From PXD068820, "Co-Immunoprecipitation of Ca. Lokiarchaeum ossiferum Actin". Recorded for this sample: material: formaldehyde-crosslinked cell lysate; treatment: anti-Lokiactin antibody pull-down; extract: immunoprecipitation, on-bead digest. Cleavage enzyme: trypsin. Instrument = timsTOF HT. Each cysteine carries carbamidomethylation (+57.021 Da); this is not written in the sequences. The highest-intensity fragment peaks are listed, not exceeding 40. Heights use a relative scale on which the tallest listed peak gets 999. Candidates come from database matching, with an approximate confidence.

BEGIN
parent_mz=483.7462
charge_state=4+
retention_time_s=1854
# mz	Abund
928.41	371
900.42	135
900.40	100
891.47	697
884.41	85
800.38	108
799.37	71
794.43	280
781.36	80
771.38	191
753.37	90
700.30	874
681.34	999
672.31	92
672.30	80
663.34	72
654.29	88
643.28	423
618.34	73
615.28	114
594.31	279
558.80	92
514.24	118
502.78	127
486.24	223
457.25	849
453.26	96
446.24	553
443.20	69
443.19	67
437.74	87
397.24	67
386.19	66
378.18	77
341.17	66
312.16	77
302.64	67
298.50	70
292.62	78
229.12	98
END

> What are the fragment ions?
681.34: y6, 700.30: b7, 457.25: y4, 891.47: y8, 446.24: y8++, 643.28: b6, 928.41: b9, 794.43: y7, 594.31: y5, 486.24: a5, 771.38: a8, 502.78: y9++, 514.24: b5, 615.28: a6, 558.80: y10-NH3++, 672.30: a7, 781.36: b8-H2O, 663.34: y6-H2O, 799.37: b8, 443.20: b4, 341.17: y6++

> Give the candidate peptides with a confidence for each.
  GNRDAEGVEIPLSHPNAR | 99%

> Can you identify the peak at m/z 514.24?
That peak, m/z 514.24, is b5: the first 5 residues (GNRDA), charge 1+.

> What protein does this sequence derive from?
Phosphoenolpyruvate carboxykinase [GTP] (pckG, A0ABY6HWC6), residues 380 to 397.

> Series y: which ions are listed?
y4, y5, y6, y7, y8 and y9.

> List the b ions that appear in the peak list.
b4, b5, b6, b7, b8 and b9.